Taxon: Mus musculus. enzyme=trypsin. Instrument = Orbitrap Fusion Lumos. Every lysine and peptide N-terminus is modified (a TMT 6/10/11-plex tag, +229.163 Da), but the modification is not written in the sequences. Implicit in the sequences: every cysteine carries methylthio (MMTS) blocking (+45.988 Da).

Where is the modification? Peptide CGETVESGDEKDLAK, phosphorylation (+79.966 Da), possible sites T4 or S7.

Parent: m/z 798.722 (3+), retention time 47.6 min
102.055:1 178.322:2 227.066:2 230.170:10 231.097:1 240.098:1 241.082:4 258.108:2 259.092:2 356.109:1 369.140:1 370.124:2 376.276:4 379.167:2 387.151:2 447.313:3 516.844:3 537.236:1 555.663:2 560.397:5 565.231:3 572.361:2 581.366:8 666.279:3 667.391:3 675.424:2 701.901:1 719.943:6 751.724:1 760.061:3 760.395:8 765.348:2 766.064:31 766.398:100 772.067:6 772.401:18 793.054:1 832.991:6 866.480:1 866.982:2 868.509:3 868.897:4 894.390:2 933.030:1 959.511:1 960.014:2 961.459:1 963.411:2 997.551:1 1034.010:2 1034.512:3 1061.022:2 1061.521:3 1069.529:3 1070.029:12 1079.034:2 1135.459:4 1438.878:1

The modification lies on S7, hence CGETVES[Phospho]GDEKDLAK. Supporting ion data: b4 at 666.279, b5 at 765.348 and b6 at 894.390. Fit: S7, not T4.

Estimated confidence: 0.99
Fragment annotation: 376.276 y1 +K | 447.313 y2 +A | 560.397 y3 +L | 675.424 y4 +D | 516.844 y5^2 +K | 581.366 y6^2 +E | 667.391 y8^2 +GD | 379.167 b1 +C | 565.231 b3 +GE | 666.279 b4 +T | 765.348 b5 +V | 894.390 b6 +E | 572.361 y6-H2O^2 | 701.901 y9-H3PO4^2 | 866.480 y12-H3PO4^2 | 959.511 y14-H3PO4^2 | 963.411 b7-H3PO4 | 1135.459 b9-H3PO4 | 868.897 b12-H3PO4^2 | 537.236 a3 | 766.064 prec-H3PO4^3 | 793.054 prec-NH3^3 | 102.055 imm(E) | 230.170 tag ion | 866.982 y12-H3PO4^2 13C | 960.014 y14-H3PO4^2 13C